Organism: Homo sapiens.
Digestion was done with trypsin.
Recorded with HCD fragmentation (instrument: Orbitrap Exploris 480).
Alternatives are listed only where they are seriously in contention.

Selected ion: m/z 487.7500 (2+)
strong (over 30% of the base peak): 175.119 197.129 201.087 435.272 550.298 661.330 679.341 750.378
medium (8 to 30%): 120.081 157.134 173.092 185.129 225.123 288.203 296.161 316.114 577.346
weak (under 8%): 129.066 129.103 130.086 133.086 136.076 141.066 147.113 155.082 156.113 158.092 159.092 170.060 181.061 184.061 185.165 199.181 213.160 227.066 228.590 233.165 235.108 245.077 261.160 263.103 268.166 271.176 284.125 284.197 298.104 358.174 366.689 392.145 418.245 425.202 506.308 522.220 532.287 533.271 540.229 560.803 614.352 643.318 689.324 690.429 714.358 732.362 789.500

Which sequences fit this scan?
#1 [-17.0265]-QLAEDFLR: 99%

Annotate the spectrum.
m/z 120.081: F immonium
m/z 158.092: y1-17
m/z 173.092: int AE-28
m/z 175.119: y1
m/z 197.129: a2
m/z 201.087: int AE
m/z 225.123: b2
m/z 227.066: int ED-18
m/z 233.165: int FL-28
m/z 235.108: int DF-28
m/z 245.077: int ED
m/z 261.160: int FL
m/z 263.103: int DF
m/z 268.166: a3
m/z 271.176: y2-17
m/z 288.203: y2
m/z 296.161: b3
m/z 298.104: int AED-18
m/z 316.114: int AED
m/z 366.689: y6-18^2+
m/z 392.145: int EDF
m/z 418.245: y3-17
m/z 425.202: b4
m/z 435.272: y3
m/z 522.220: b5-18
m/z 532.287: y4-18
m/z 533.271: y4-17
m/z 540.229: b5
m/z 550.298: y4
m/z 661.330: y5-18
m/z 679.341: y5
m/z 732.362: y6-18
m/z 750.378: y6
Probably co-isolated: AIVLAAIFR, charge 2, m/z 487.31; its peaks: b2 185.129, b3 284.197, y4 506.308, y5 577.346, y6 690.429, y7 789.500